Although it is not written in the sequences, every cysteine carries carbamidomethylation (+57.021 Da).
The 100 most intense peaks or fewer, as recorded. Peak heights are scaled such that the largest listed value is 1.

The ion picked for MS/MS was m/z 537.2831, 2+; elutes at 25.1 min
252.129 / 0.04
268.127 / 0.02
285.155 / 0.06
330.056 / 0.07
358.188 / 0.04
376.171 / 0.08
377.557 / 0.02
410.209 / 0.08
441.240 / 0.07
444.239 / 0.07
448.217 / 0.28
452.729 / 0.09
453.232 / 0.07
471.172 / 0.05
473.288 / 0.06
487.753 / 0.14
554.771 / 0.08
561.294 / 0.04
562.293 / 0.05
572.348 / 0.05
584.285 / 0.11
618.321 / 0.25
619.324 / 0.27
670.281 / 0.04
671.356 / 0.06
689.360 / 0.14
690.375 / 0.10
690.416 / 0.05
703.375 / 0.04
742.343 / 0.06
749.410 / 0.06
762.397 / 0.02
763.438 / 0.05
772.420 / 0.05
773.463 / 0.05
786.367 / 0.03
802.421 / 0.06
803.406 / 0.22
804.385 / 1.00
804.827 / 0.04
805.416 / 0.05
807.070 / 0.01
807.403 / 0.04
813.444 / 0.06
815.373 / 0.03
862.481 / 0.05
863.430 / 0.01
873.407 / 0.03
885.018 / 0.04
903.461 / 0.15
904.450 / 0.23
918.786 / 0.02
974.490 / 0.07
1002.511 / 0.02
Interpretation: VAVN[+0.9840]AGIDASR 98%
Elemental formula: C44H76N14O17
Calculated monoisotopic mass: 1072.5513 Da
Intensity explained: 43%
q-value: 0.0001
Residues the ladder does not order: D8-R11
Interpreted peaks: 804.385 y8, 448.217 y4, 618.321 y6, 903.461 y9, 487.753 y10++, 689.360 y7, 974.490 y10, 671.356 y7-H2O, 561.294 y5, 786.367 y8-H2O

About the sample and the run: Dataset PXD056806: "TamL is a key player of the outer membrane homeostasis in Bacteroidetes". Species of origin: Flavobacterium johnsoniae. Conditions of this sample: medium: CYE medium. Cleavage enzyme: trypsin. Instrument of acquisition: timsTOF Pro.